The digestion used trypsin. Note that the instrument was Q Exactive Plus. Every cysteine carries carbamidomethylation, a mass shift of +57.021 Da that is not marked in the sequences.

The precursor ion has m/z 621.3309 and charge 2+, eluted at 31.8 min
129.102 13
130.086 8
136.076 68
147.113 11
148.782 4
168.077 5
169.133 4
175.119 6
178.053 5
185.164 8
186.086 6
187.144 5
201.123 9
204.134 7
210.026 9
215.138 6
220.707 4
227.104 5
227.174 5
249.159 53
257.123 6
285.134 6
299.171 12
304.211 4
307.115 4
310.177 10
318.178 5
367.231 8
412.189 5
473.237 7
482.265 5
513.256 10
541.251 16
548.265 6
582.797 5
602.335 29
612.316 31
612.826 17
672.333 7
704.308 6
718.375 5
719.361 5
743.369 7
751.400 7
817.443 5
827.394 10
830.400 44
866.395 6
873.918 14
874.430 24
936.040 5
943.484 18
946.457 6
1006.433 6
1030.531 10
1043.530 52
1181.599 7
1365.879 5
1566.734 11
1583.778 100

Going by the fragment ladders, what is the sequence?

The precursor ion (m/z 621.3309, charge 2+) has a neutral mass of 1240.647 Da.

Reading the y ions from the C-terminus, with water plus a proton (19.018) as the start:
y1 147.113: +128.095 = K
y2 310.177: +163.064 = Y
y3 473.237: +163.060 = Y
y5 672.333: +199.096 = possibly A + Q
y6 743.369: +71.036 = A
y7 830.400: +87.031 = S
y8 943.484: +113.084 = L/I
MH+ exceeds the last y ion by 298.17, corresponding to a gap, left open

b series | from N-terminus | start H+ (1.007):
b2 186.086: +185.079 = possibly A + N, or G + Q
b3 299.171: +113.085 = L/I

These steps get as far as {185.079}LLSA{199.096}YYK, leaving the gaps open. Each L may be isoleucine.

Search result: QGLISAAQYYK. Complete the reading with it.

QG accounts for the 185.079 gap (calc. 185.080).
AQ accounts for the 199.096 gap (calc. 199.096).
The whole peptide comes to 1240.645 Da, against 1240.647 measured.

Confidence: very strong, 99%
Annotation:
mz,ion
129.102,y1-H2O
130.086,y1-NH3
136.076,Imm-Y
147.113,y1
168.077,b2-H2O
186.086,b2
299.171,b3
310.177,y2
473.237,y3
612.316,precursor-H2O++
672.333,y5
743.369,y6
751.400,b8-H2O
830.400,y7
943.484,y8